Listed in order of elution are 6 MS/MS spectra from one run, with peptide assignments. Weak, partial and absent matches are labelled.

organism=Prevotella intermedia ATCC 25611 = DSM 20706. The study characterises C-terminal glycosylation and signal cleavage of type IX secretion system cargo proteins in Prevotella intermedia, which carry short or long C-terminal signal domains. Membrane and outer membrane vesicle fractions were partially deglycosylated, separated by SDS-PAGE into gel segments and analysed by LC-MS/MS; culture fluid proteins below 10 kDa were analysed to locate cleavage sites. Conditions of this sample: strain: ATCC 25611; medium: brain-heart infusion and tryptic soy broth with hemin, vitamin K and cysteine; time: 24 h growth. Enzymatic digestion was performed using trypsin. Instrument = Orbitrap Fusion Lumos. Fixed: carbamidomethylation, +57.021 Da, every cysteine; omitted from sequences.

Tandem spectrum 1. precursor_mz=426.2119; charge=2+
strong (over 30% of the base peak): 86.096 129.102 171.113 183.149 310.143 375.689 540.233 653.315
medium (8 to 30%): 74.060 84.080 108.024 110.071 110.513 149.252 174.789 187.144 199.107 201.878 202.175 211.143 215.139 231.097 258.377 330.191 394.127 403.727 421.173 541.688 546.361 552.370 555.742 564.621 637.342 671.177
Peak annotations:
310.143: y2 +M[Dioxidation]K
540.233: y4 +TE
653.315: y5 +I
375.689: y6^2 +P
199.107: b2 +TP
129.102: y1-18
421.173: y3-18
74.060: a1
171.113: a2
183.149: int PI-28
187.144: int IT-28
211.143: int PI
215.139: int IT
231.097: int TE
394.127: int TEM[Dioxidation]
84.080: imm(K-17)
86.096: imm(L/I)
Assignment: TPITEM[Dioxidation]K
Assignment confidence: strong
Could also be: none close
Calculated monoisotopic mass: 850.4106 Da | Bond coverage: 4 of 6 | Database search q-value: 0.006

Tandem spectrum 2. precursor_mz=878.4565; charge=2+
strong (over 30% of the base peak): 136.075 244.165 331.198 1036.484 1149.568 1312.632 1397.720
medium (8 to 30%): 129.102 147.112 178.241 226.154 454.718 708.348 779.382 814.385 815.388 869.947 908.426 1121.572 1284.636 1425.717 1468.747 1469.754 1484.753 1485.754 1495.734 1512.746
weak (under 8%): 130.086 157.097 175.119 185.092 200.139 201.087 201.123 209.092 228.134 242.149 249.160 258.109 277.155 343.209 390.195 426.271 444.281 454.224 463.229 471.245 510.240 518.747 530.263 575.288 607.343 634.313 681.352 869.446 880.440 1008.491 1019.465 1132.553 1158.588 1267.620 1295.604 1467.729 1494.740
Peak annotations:
147.112: y1 +K
244.165: y2 +P
331.198: y3 +S
444.281: y4 +I
607.343: y5 +Y
343.209: b3 +RVS
708.348: b5 +W[Oxidation]Y
779.382: b6 +A
908.426: b7 +E
454.718: b7^2
1036.484: b8 +Q
518.747: b8^2
1149.568: b9 +L
575.288: b9^2
1312.632: b10 +Y
1425.717: b11 +I
1512.746: b12 +S
129.102: y1-18
130.086: y1-17
226.154: y2-18
426.271: y4-18
1019.465: b8-17
1295.604: b10-17
1494.740: b12-18
1008.491: a8
1121.572: a9
1284.636: a10
1397.720: a11
1484.753: a12
869.446: parent-18^2
869.947: parent-17^2
157.097: int SP-28
185.092: int SP
201.087: int AE
201.123: int IS
242.149: int QL
249.160: int LY-28
258.109: int EQ
277.155: int LY
136.075: imm(Y)
1485.754: a12 isotope
1495.734: b12-18 isotope
Assignment: RVSW[Oxidation]YAEQLYISPK
Assignment confidence: moderate
Could also be: none close

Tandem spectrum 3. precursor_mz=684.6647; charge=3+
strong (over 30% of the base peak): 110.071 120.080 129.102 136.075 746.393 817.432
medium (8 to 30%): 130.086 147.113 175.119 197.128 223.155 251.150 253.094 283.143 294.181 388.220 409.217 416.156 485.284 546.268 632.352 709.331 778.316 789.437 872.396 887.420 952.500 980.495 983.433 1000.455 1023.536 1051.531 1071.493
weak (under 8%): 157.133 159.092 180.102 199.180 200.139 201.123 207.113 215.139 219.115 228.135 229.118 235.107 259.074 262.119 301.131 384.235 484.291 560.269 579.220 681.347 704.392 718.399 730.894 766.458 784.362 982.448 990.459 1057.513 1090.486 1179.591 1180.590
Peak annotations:
147.113: y1 +K
294.181: y2 +F
546.268: y4 +HD
709.331: y5 +Y
872.396: y6 +Y
1000.455: y7 +Q
1071.493: y8 +A
384.235: b3 +RNL
485.284: b4 +T
632.352: b5 +F
746.393: b6 +N
817.432: b7 +A
409.217: b7^2
980.495: b8 +Y
1051.531: b9 +A
1179.591: b10 +Q
129.102: y1-18
130.086: y1-17
982.448: y7-18
983.433: y7-17
718.399: a6
789.437: a7
952.500: a8
1023.536: a9
197.128: int LT-18
200.139: int NL-28
207.113: int AY-28
215.139: int LT
228.135: int NL
235.107: int AY
253.094: int HD
262.119: int FN
301.131: int YH
416.156: int YHD
579.220: int YYHD
110.071: imm(H)
120.080: imm(F)
136.075: imm(Y)
1180.590: b10 isotope
Assignment: RNLTFNAYAQYYHDFK via the M+1 peak
Assignment confidence: very strong
Could also be: none close
Calculated monoisotopic mass: 2049.9697 Da | Bond coverage: 12 of 15 | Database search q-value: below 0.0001

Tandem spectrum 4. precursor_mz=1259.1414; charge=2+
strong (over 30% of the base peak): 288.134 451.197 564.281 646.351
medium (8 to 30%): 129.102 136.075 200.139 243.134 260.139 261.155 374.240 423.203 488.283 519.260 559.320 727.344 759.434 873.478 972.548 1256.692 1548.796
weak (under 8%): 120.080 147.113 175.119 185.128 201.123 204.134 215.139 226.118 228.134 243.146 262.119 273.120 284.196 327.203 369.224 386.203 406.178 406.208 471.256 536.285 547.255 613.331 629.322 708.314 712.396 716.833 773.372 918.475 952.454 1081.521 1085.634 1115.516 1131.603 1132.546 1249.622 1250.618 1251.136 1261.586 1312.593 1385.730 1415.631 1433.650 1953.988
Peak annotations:
147.113: y1 +K
204.134: y2 +G
261.155: y3 +G
374.240: y4 +I
488.283: y5 +N
559.320: y6 +A
646.351: y7 +S
759.434: y8 +I
873.478: y9 +N
972.548: y10 +V
1085.634: y11 +I
1256.692: y13 +GN
1385.730: y14 +E
1548.796: y15 +Y
1953.988: y18 +YNK
288.134: b2 +[Delta:H(2)C(2)]-FN
451.197: b3 +Y
564.281: b4 +I
727.344: b5 +Y
1132.546: b8 +NKY
1261.586: b9 +E
716.833: b11^2 +GN
773.372: b12^2 +I
129.102: y1-18
243.146: y3-18
471.256: y5-17
629.322: y7-17
547.255: b4-17
952.454: b7-17
1115.516: b8-17
1415.631: b11-17
708.314: b11-17^2
260.139: a2
423.203: a3
536.285: a4
1250.618: parent-17^2
200.139: int NI-28
201.123: int IS
228.134: int NI
273.120: int SAN
327.203: int NIV
386.203: int NISA
406.208: int YNK
120.080: imm(F)
136.075: imm(Y)
Assignment: [Delta:H(2)C(2)]-FNYIYNKYEGNIVNISANIGGK
Assignment confidence: strong
Could also be: none close
Calculated monoisotopic mass: 2516.2700 Da | Bond coverage: 18 of 21 | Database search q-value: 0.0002

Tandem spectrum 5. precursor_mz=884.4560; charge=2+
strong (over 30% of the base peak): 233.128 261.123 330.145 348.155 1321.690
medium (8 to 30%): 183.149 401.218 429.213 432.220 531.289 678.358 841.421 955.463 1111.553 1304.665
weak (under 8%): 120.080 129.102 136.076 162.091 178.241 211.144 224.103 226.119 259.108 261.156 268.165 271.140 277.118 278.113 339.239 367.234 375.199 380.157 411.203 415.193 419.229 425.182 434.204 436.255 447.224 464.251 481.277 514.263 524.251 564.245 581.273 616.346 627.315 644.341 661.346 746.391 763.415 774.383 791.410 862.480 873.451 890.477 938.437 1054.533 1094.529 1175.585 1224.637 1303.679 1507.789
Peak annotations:
261.156: y2 +NK
375.199: y3 +N
432.220: y4 +G
531.289: y5 +V
678.358: y6 +F
841.421: y7 +Y
955.463: y8 +N
1054.533: y9 +V
1111.553: y10 +G
1224.637: y11 +L
1321.690: y12 +P
661.346: y12^2
1507.789: y14 +SV
261.123: b2 +[Delta:H(2)C(2)]-AY
348.155: b3 +S
447.224: b4 +V
129.102: y1-18
415.193: y4-17
514.263: y5-17
938.437: y8-17
1094.529: y10-17
1304.665: y12-17
330.145: b3-18
429.213: b4-18
233.128: a2
419.229: a4
183.149: int PL-28
211.144: int PL
268.165: int PLG
271.140: int GVN
278.113: int NY
367.234: int VPLG
425.182: int NYF
434.204: int GVNY
481.277: int PLGVN
524.251: int VNYF
644.341: int PLGVNY
120.080: imm(F)
136.076: imm(Y)
Assignment: [Delta:H(2)C(2)]-AYSVPLGVNYFVGNNK
Assignment confidence: strong
Could also be: none close
Calculated monoisotopic mass: 1766.8992 Da | Bond coverage: 13 of 15 | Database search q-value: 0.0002

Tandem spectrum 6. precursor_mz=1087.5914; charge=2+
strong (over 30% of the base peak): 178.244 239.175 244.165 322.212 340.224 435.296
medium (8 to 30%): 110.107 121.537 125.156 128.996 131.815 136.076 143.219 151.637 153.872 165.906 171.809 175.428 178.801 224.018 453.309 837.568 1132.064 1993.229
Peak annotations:
244.165: y2 +PK
239.175: b2 +[Delta:H(2)C(2)]-VL
340.224: b3 +T
453.309: b4 +I
322.212: b3-18
435.296: b4-18
Assignment: [Delta:H(2)C(2)]-VLTILVDFSDNPFTVKDPK
Assignment confidence: weak
Could also be: none close